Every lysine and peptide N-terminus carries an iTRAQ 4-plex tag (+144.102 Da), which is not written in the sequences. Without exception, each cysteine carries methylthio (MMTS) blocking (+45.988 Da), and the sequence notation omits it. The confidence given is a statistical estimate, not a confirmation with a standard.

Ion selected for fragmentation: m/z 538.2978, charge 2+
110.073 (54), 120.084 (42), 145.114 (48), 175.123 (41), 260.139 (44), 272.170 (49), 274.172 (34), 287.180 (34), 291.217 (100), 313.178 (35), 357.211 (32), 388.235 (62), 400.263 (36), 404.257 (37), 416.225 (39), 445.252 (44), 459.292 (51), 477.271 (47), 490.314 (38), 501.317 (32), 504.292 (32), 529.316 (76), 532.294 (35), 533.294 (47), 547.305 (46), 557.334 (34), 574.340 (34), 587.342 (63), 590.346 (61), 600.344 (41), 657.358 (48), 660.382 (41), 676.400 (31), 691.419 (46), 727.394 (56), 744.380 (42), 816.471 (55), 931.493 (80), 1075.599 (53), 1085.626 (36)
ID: DGVLAMLGR
Certainty: secure, 99%
Modifications: only the fixed ones
Formula: C43[13C]3H82N13[15N]O13S
Calculated mass: 1074.5977 Da
Cleavages seen: 4 of 8
Labelled peaks: 547.305 (y5); 660.382 (y6); 816.471 (y8); 260.139 (b1); 416.225 (b3); 529.316 (b4); 600.344 (b5); 388.235 (a3); 501.317 (a4); 1075.599 (prec)

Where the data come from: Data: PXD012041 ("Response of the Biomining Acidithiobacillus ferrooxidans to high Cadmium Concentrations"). Species: Acidithiobacillus ferrooxidans ATCC 53993. Cells washed, sonicated; proteins precipitated, reduced (TCEP), alkylated (MMTS), trypsin-digested, iTRAQ 4-plex labelled (114 control, 115 adapted 100 mM CdSO4, 116 75 mM CdSO4 shock), pooled; nanoLC C18 250 min gradient, TripleTOF 5600 IDA. Experimental condition: strain: ATCC 53993; material: cells; itraq mix: control (114), adapted to 100 mM CdSO4 (115), 60 min shock in 75 mM CdSO4 (116). Proteolytic enzyme: trypsin. Tandem mass spectra were obtained on TripleTOF 5600.